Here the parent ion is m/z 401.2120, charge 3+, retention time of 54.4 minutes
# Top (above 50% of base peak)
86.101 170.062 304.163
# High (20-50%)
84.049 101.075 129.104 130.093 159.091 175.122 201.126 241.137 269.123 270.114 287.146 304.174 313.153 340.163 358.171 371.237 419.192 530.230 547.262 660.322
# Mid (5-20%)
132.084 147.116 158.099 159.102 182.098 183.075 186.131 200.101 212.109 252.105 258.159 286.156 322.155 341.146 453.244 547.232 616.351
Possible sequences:
1. QASALALQDER 0.99
Modified residues: none | Formula: C49H84N16O19 | Monoisotopic mass: 1200.6099 Da | Share of listed intensity explained: 42% | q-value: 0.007 | Precursor neutral mass: 1200.614 Da
Fragment matches: 175.122: y1; 304.163: y2; 419.192: y3; 660.322: y5; 200.101: b2; 358.171: b4; 286.156: y2-18; 530.230: y4-17; 322.155: y5-17^2; 183.075: b2-17; 269.123: b3-18; 270.114: b3-17; 340.163: b4-18; 341.146: b4-17; 453.244: b5-18

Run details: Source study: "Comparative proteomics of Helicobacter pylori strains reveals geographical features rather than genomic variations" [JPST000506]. Experimental condition: organism: Helicobacter pylori. enzyme=trypsin.